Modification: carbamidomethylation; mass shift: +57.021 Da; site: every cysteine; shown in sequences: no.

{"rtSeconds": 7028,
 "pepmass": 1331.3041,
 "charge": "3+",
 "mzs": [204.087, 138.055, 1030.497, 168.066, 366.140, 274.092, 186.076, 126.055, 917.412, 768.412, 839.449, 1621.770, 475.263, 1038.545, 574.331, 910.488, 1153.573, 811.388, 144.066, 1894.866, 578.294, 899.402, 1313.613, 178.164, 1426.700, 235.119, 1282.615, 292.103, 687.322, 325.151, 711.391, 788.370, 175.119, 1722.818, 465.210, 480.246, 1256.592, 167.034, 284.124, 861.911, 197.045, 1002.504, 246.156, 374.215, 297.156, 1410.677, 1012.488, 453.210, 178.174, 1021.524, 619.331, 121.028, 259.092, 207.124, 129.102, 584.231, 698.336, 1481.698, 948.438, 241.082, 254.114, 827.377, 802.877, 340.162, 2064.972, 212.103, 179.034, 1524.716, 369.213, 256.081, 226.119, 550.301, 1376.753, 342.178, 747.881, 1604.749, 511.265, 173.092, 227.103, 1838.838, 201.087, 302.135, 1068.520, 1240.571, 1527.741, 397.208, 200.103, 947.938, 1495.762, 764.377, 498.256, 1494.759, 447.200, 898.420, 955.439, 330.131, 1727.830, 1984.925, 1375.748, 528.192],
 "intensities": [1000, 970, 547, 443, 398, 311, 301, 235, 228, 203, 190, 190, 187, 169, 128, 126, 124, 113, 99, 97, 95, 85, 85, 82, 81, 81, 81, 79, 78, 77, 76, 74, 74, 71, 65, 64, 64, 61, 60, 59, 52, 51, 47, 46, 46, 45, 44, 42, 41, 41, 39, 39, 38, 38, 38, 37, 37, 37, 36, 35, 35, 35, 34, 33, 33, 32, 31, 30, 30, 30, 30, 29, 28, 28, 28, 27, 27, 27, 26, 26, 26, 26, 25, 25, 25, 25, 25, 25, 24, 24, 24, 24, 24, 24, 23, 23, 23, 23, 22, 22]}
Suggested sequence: [-17.0265]-QAAAQPHTEIPEGITAEEAGIGDTPNQEDQAAGHVTQAR (confidence 0.90)
Modified residues: cyclisation to pyroglutamate on the N-terminus; Formula: C166H259N51O64; Monoisotopic mass: 3990.8580 Da; Precursor mass error: +8.1 ppm; Bond coverage: 31 of 38; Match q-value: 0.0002; Species: Mus musculus; Residues the ladder does not order: Q1-A3, P6-H7, P11-E12, A16-E17, E18-A19, G22-D23
Labelled peaks:
175.119,y(1)
246.156,y(2)
374.215,y(3)
475.263,y(4)
574.331,y(5)
711.391,y(6)
768.412,y(7)
839.449,y(8)
910.488,y(9)
1038.545,y(10)
1153.573,y(11)
1282.615,y(12)
1410.677,y(13)
1524.716,y(14)
1621.770,y(15)
811.388,y(15) 2+
1722.818,y(16)
861.911,y(16) 2+
1894.866,y(18)
947.938,y(18) 2+
2064.972,y(20)
1481.698,y(29) 2+
254.114,b(3)
325.151,b(4)
453.210,b(5)
687.322,b(7)
788.370,b(8)
917.412,b(9)
1030.497,b(10)
1256.592,b(12)
1313.613,b(13)
1426.700,b(14)
1527.741,b(15)
764.377,b(15) 2+
1727.830,b(17)
1984.925,b(20)
1021.524,y(10)-NH3
511.265,y(10)-NH3 2+
1604.749,y(15)-NH3
802.877,y(15)-NH3 2+
899.402,b(9)-H2O
1012.488,b(10)-H2O
226.119,a(3)
297.156,a(4)
1002.504,a(10)
173.092,int(TA)
200.103,int(AQ)
201.087,int(AE)
207.124,int(PH-CO)
212.103,int(PN)
227.103,int(PE)
235.119,int(PH)
241.082,int(EE-H2O)
259.092,int(EE)
284.124,int(PEG)
302.135,int(TAE)
330.131,int(AEE)
340.162,int(PNQ)
342.178,int(AAAQ)
397.208,int(IPEG)
465.210,int(PHTE)
498.256,int(PEGIT)
578.294,int(PHTEI)
584.231,int(PNQED)
948.438,y(18) 2+ M+1

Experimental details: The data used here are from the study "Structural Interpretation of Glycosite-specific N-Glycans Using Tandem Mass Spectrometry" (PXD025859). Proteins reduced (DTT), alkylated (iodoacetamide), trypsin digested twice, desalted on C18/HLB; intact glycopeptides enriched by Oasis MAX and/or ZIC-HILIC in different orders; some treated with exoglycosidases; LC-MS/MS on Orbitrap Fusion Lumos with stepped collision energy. Proteins were proteolysed with trypsin. Instrument: Orbitrap Fusion Lumos; fragmentation: HCD.